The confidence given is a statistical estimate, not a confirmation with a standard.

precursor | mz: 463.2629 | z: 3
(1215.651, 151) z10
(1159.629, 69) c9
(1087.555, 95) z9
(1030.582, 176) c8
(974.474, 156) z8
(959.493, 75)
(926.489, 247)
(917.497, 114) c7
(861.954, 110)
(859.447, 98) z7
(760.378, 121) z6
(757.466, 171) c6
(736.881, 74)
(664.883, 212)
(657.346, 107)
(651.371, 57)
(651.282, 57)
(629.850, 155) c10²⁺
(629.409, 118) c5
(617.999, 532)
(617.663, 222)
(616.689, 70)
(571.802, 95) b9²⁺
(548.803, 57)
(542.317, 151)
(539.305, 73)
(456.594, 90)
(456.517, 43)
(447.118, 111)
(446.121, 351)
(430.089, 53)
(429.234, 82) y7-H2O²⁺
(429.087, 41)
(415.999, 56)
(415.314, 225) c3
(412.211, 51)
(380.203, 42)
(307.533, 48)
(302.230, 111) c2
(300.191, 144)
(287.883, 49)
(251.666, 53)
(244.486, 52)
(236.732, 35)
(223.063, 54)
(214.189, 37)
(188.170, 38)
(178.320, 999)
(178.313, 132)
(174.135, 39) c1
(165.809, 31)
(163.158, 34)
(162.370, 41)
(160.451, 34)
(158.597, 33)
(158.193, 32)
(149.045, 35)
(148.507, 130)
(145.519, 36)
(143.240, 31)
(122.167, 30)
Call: RKIDVQC[Carbamidomethyl]LEVK, 0.99
Modifications: carbamidomethylation on C7
Elemental formula: C59H106N18O18S
Precursor error: +1.1 ppm
Share of listed intensity explained: 28%
Bond coverage: 10 of 10

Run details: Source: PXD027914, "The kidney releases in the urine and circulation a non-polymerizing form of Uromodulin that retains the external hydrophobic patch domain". Recorded for this sample: organism: Homo sapiens; method: Orbitrap Fusion Lumos, trypsin digest, EThcD. Digest: trypsin. For these spectra the fragmentation method was EThcD.